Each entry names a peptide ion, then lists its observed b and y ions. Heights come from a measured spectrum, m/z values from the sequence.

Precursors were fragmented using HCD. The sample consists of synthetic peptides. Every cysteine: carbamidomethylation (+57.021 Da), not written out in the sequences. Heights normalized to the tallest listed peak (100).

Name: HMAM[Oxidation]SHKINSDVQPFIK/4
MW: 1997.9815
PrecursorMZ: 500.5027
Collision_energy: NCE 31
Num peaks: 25
147.1128 19 y1
244.0932 1 b4++
252.6627 11 y4++
260.1969 23 y2
269.1067 20 b2
340.1438 5 b3
385.1796 2 b10+++
407.2653 11 y3
420.1862 5 b7++
423.5219 45 b11+++
456.5447 6 b12+++
476.7282 6 b8++
487.1792 2 b4
499.2309 4 b13+++
504.3181 100 y4
531.5818 2 b14+++
533.7497 6 b9++
577.2657 9 b10++
632.3766 9 y5
634.7792 67 b11++
684.3134 27 b12++
711.2701 4 b6
731.4450 8 y6
748.3427 7 b13++
846.4720 2 y7

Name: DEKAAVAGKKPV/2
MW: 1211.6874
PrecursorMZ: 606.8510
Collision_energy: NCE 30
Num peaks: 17
215.1390 100 y2
343.2340 9 y3
444.2089 19 b4
484.8162 25 y10++
499.7851 11 b10++
515.2460 13 b5
528.3504 8 y5
548.3115 9 b11++
549.3375 23 y11++
599.3875 16 y6
614.3144 16 b6
685.3515 11 b7
698.4559 15 y7
769.4930 19 y8
840.5302 17 y9
870.4680 20 b9
998.5629 55 b10

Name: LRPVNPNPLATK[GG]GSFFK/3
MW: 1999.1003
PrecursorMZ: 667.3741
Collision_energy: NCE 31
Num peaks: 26
147.1128 10 y1
270.1924 11 b2
290.6819 9 b5++
294.1812 8 y2
339.2083 9 b6++
396.2298 39 b7++
441.2496 3 y3
444.7561 21 b8++
464.7480 3 y7++
466.3136 11 b4
500.2665 3 y8++
501.2982 4 b9++
528.2817 4 y4
580.3566 100 b5
585.3031 25 y5
605.3350 32 y10++
662.3564 4 y11++
791.4523 90 b7
827.4410 13 y6
865.9648 3 y15++
928.4887 32 y7
944.0154 2 y16++
999.5258 63 y8
1072.6262 3 b10
1112.6099 13 y9
1209.6626 42 y10

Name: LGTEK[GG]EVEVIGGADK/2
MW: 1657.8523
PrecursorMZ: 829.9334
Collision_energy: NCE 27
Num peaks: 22
147.1128 21 y1
262.1397 11 y2
333.1768 14 y3
390.1983 23 y4
401.2031 16 b4
447.2198 100 y5
560.3038 56 y6
629.8355 24 y11++
643.3409 29 b5
659.3723 38 y7
694.3568 20 y12++
744.8807 54 y13++
772.3835 30 b6
773.3914 51 y14++
788.4149 56 y8
871.4520 29 b7
887.4833 60 y9
1000.4946 14 b8
1016.5259 75 y10
1099.5630 35 b9
1212.6471 34 b10
1258.6637 30 y11

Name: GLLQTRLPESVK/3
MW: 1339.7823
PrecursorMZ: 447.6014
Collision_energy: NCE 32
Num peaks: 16
147.1128 37 y1
171.1128 25 b2
246.1812 7 y2
280.1579 3 y5++
284.1969 3 b3
333.2133 12 y3
412.2554 3 b4
414.7505 1 y7++
462.2558 2 y4
465.2744 23 y8++
529.3036 45 y9++
559.3086 13 y5
585.8457 100 y10++
669.4042 2 b6
672.3926 10 y6
929.5414 5 y8

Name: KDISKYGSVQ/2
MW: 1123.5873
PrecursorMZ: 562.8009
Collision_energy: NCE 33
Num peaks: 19
147.0764 100 y1
244.1292 21 b2
246.1448 17 y2
333.1768 2 y3
357.2133 15 b3
390.1983 3 y4
440.2322 2 b8++
444.2453 6 b4
489.7664 6 b9++
553.2617 7 y5
572.3402 7 b5
681.3566 5 y6
735.4036 5 b6
768.3887 16 y7
792.4250 2 b7
879.4570 4 b8
881.4727 13 y8
978.5255 13 b9
996.4996 18 y9

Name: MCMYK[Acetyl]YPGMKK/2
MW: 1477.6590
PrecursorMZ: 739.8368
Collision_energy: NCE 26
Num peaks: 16
147.1128 15 y1
275.2078 9 y2
292.0784 73 b2
423.1189 37 b3
463.2697 4 y4
560.3225 82 y5
586.1823 6 b4
594.3012 31 y9++
674.3165 66 y10++
723.3858 57 y6
756.2878 14 b5
893.4913 54 y7
919.3511 15 b6
1056.5547 81 y8
1187.5951 100 y9
1347.6259 11 y10

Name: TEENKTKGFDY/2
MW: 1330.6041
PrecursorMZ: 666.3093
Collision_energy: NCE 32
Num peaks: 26
182.0812 34 y1
231.0975 100 b2
297.1081 49 y2
360.1401 20 b3
429.7214 2 y7++
444.1765 3 y3
444.7247 5 b8++
474.1831 7 b4
486.7429 10 y8++
501.1980 2 y4
518.2589 6 b9++
551.2642 18 y9++
575.7724 46 b10++
602.2780 6 b5
615.7855 16 y10++
629.2930 33 y5
703.3257 14 b6
730.3406 44 y6
831.4207 8 b7
858.4356 27 y7
888.4421 10 b8
972.4785 29 y8
1035.5105 8 b9
1101.5211 31 y9
1150.5375 4 b10
1230.5637 2 y10

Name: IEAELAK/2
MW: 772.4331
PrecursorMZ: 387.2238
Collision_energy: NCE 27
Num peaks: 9
147.1128 8 y1
218.1499 17 y2
243.1339 28 b2
314.1711 15 b3
331.2340 18 y3
443.2137 6 b4
460.2766 6 y4
531.3137 93 y5
660.3563 100 y6

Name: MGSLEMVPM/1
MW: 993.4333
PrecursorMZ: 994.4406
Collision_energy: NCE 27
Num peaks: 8
247.1111 44 y2
276.1013 12 b3
346.1795 11 y3
389.1853 13 b4
518.2279 68 b5
649.2684 100 b6
748.3368 78 b7
845.3896 2 b8